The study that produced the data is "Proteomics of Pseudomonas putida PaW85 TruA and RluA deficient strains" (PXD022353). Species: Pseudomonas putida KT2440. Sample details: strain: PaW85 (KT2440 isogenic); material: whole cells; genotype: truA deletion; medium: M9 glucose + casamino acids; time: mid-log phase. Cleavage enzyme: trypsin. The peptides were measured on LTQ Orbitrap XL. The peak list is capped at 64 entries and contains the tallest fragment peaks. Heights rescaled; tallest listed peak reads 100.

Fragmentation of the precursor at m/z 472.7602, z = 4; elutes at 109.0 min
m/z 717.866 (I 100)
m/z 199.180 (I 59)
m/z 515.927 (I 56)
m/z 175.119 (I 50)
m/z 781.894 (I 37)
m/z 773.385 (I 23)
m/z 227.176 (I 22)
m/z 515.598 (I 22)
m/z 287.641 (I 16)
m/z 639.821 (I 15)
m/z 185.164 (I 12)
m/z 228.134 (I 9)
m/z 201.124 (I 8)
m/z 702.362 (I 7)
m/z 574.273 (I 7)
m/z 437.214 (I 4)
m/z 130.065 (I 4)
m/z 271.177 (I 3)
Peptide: LLVQGVGTRFDKHFDR (confidence 99%)
Calculated mass: 1887.0115 Da
Share of listed intensity explained: 77%
Bond coverage: 8 of 15
Species: Pseudomonas putida
Residues the ladder does not order: G5-V6, G7-D11, F14-D15
Annotation: 717.866: y12 2+, 199.180: a2, 175.119: y1, 781.894: y13 2+, 773.385: y13-NH3 2+, 227.176: b2, 287.641: y4 2+, 639.821: y10 2+, 228.134: int. VQ, 702.362: y5, 574.273: y4, 437.214: y3